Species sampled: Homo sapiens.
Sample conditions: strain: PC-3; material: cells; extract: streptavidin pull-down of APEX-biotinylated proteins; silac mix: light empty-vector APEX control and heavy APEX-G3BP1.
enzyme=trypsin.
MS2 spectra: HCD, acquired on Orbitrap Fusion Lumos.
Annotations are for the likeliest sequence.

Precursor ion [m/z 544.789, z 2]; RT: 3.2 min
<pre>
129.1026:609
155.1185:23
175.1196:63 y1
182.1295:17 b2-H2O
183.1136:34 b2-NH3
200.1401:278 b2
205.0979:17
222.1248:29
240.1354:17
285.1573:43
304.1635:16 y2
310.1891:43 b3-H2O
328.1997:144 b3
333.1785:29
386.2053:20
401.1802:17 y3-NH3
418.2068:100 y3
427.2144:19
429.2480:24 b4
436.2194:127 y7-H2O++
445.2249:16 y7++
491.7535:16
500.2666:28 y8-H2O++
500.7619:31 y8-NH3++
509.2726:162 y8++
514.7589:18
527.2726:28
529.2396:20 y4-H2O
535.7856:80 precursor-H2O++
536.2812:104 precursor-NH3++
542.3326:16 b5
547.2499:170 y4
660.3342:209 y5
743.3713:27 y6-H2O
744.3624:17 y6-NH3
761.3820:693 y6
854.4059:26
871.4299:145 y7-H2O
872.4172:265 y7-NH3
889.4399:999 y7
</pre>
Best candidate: AKQTLENER
Confidence: firm
Modified residues: none
Formula: C44H77N15O17
Share of listed intensity explained: 81%
Bond coverage: 8 of 8
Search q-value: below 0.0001
From protein: Myosin-9 (MYH9, P35579)
Protein positions: 1218-1226
Residues whose order the peaks leave open: none